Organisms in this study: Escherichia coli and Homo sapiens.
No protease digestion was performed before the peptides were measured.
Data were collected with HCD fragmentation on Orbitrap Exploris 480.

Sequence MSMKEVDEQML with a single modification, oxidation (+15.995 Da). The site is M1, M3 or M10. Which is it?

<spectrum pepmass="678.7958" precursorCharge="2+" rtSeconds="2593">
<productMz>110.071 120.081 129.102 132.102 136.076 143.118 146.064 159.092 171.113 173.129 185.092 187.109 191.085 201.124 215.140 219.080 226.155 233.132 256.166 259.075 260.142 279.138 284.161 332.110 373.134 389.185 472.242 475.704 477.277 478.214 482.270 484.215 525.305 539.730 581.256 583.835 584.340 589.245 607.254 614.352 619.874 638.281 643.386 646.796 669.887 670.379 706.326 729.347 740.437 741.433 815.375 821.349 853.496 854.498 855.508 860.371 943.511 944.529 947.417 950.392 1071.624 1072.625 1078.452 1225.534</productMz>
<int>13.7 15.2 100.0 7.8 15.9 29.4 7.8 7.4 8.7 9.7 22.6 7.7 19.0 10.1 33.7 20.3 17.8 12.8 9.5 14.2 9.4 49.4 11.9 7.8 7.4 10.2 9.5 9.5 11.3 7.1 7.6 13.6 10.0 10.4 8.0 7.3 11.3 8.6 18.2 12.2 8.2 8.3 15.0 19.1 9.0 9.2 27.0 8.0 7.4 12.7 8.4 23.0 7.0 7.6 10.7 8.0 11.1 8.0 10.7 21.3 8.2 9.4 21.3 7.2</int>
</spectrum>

M10 carries the modification: MSMKEVDEQM(ox)L. Judged by y2 at 279.138, b6 at 706.326 and b7 at 821.349, the fit is to M10 and not to M3. There is a fit between y2 at 279.138, b6 at 706.326 and b7 at 821.349 and M10, and none between y2 at 279.138, b6 at 706.326 and b7 at 821.349 and M1.

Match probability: 0.99
Explained peaks:
132.102	y1
191.085	a2
215.140	y2-CH4SO
219.080	b2
279.138	y2
332.110	b3-H2O
373.134	DEQ internal
389.185	y3-H2O
472.242	y4-CH4SO
475.704	b8++
478.214	b4
539.730	b9++
589.245	b5-H2O
607.254	b5
646.796	precursor-CH4SO++
706.326	b6
815.375	y7-CH4SO
821.349	b7
950.392	b8
1078.452	b9
1225.534	y10